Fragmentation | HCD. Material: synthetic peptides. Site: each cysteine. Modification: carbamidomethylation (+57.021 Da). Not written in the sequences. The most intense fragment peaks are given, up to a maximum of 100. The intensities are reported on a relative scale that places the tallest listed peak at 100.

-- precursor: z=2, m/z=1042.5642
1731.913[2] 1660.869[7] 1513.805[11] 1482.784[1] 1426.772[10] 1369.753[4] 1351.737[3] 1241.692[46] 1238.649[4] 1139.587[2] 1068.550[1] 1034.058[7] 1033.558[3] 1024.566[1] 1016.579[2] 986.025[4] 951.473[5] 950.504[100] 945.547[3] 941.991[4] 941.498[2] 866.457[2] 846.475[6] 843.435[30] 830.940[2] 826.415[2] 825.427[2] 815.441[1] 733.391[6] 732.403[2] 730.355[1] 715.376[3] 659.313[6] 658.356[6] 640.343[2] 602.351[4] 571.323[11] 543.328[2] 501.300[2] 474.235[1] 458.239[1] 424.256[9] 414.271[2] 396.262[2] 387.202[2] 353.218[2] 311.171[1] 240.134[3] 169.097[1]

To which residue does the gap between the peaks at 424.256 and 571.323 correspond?
Observed 147.067, residue mass 147.068, matched to phenylalanine (F).

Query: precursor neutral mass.
That works out to 2083.114 Da: (m/z − 1.00728) × 2.

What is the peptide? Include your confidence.
IAPAAFSGQPQAVIMTSGPLK (99%)

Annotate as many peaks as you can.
{"int. AP": 169.10, "int. APA": 240.13, "int. APAA": 311.17, "b4": 353.22, "int. PAAF": 387.20, "y4-H2O": 396.26, "y4": 414.27, "b5": 424.26, "int. PAAFS": 474.24, "y5": 501.30, "a6": 543.33, "b6": 571.32, "y6": 602.35, "b7-H2O": 640.34, "b7": 658.36, "b8": 715.38, "y7": 733.39, "a9": 815.44, "b9-H2O": 825.43, "b9-NH3": 826.42, "y16 2+": 830.94, "b9": 843.44, "y8": 846.48, "y17 2+": 866.46, "y19-H2O 2+": 941.50, "y19-NH3 2+": 941.99, "y9": 945.55, "y19 2+": 950.50, "y20 2+": 986.03, "y10": 1016.58, "precursor-H2O 2+": 1033.56, "precursor-NH3 2+": 1034.06, "b11": 1068.55, "b12": 1139.59, "b13": 1238.65, "y12": 1241.69, "b14": 1351.74, "y13": 1369.75, "y14": 1426.77, "b15": 1482.78, "y15": 1513.81, "y16": 1660.87, "y17": 1731.91}

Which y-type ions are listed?
y4, y5, y6, y7, y8, y9, y10, y12, y13, y14, y15, y16, y17, y19 and y20.

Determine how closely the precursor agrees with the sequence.
Referenced to the computed m/z of 1042.5641, the error is +0.1 ppm.

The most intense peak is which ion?
Identity of m/z 950.504: y19 2+ - the last 19 residues (PAAFSGQPQAVIMTSGPLK), charge 2+.

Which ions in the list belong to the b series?
b4, b5, b6, b7, b8, b9, b11, b12, b13, b14 and b15.